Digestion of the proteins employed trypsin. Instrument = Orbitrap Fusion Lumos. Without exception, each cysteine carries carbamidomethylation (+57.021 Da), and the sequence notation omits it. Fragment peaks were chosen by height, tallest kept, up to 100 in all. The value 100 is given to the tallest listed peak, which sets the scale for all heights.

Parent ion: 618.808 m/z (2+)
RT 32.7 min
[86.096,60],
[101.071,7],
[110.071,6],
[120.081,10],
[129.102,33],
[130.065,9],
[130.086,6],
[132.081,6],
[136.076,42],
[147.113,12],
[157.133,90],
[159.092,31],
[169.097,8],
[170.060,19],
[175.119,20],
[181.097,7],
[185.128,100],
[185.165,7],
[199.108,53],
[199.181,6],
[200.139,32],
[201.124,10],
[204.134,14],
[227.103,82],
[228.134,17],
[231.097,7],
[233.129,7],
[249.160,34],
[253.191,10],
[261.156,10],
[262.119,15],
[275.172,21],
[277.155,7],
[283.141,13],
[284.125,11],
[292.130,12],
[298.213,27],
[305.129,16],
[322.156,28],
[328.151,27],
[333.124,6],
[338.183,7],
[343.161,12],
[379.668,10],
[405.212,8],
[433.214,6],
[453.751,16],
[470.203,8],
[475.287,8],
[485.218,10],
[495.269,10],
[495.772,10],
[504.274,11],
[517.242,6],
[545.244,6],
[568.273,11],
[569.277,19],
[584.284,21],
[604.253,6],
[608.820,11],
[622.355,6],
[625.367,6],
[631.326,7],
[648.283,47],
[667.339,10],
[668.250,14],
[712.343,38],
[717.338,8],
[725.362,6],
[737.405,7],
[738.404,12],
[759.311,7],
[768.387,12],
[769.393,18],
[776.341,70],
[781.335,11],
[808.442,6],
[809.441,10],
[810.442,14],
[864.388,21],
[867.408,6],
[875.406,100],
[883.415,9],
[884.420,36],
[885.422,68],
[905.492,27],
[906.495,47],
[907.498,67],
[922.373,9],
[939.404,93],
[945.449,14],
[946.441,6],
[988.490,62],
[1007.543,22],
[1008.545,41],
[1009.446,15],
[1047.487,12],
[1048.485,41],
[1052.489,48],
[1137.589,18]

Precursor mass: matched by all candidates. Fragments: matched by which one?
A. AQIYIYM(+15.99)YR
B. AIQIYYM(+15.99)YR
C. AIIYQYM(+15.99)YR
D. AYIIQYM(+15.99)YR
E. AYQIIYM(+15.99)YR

C; AIIYQYM(+15.99)YR. Count of matched b and y ions: 4 for A, 6 for B, 10 for C, 5 for D and 4 for E.

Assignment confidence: secure, 99%
Fragment ions: {"875.406": "y6-64", "185.128": "b2", "939.404": "y6", "157.133": "a2", "776.341": "y5", "988.490": "y7-64", "86.096": "immonium L/I", "1052.489": "y7", "648.283": "y4", "136.076": "immonium Y", "712.343": "y5-64", "298.213": "b3", "584.284": "y4-64", "175.119": "y1", "568.273": "internal-IYQY", "485.218": "y3", "922.373": "y6-17", "470.203": "y6(2+)", "405.212": "internal-IYQ", "759.311": "y5-17", "101.071": "immonium Q", "338.183": "y2"}